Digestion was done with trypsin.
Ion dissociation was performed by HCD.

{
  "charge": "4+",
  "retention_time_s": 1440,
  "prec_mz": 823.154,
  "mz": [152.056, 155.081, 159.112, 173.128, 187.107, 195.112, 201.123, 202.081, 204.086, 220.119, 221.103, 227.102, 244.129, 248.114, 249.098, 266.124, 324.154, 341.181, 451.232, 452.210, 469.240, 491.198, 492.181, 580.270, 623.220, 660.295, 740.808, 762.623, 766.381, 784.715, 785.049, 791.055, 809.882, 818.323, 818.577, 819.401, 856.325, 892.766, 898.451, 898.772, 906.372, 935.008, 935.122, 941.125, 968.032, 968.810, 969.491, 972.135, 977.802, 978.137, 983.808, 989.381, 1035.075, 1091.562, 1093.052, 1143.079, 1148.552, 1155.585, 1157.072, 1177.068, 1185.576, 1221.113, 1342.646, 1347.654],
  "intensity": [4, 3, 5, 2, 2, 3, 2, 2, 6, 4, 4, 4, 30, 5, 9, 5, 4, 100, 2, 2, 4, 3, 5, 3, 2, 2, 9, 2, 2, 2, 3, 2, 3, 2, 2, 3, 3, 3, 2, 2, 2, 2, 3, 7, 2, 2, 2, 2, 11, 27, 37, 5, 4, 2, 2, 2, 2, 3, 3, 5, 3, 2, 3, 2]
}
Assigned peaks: 155.081 [int. PG], 195.112 [int. PP], 227.102 [y2-NH3], 244.129 [y2], 248.114 [b2-H2O], 249.098 [b2-NH3], 266.124 [b2], 324.154 [y3-NH3], 341.181 [y3], 451.232 [y4-H2O], 452.210 [y4-NH3], 469.240 [y4], 491.198 [b4-H2O], 492.181 [b4-NH3], 580.270 [y5-NH3], 623.220 [b5-NH3], 941.125 [b26^3+], 983.808 [b27^3+], 1148.552 [b21-NH3^2+], 1157.072 [b21^2+], 1177.068 [b22-NH3^2+], 1185.576 [b22^2+]
Leading candidate: QHQDMPAPRPPGPRPAPPQQEGPPEQQPPQ, uncertain, 60%
Precursor neutral mass: 3288.587 Da